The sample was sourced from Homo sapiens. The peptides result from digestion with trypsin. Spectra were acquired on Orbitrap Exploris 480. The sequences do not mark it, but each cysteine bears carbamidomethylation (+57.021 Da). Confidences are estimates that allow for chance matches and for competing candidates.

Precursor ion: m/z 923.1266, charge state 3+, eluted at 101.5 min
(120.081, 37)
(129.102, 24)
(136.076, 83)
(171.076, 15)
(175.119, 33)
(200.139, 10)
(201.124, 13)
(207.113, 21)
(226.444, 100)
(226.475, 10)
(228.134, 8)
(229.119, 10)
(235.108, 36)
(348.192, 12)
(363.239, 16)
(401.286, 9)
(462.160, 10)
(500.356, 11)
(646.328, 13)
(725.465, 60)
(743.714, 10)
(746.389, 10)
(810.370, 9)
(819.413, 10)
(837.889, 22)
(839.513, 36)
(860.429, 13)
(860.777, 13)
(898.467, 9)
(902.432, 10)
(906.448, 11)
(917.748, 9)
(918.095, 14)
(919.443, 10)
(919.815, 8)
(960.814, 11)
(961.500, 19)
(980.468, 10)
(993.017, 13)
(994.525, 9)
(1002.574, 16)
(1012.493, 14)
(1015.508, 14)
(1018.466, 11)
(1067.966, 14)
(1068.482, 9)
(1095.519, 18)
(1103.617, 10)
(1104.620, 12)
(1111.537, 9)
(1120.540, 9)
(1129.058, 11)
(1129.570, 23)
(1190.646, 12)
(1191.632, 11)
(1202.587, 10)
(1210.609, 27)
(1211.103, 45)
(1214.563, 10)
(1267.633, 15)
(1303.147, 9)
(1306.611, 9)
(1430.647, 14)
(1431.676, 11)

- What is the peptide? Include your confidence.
  1) YAIYFEAREETGFSTYNPQVIIR (almost certain, 99%)

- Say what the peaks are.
  175.12 (y1), 401.29 (y3), 500.36 (y4), 725.47 (y6), 363.24 (y6^2+), 839.51 (y7), 1002.57 (y8), 1103.62 (y9), 1190.65 (y10), 1129.06 (y19^2+), 1210.61 (y20^2+), 235.11 (b2), 348.19 (b3), 1430.65 (b12), 1120.54 (y19-NH3^2+), 207.11 (a2), 200.14 (internal QV-CO), 228.13 (internal QV), 120.08 (imm(F)), 136.08 (imm(Y)), 1104.62 (y9 iso1), 1211.10 (y20^2+ iso1)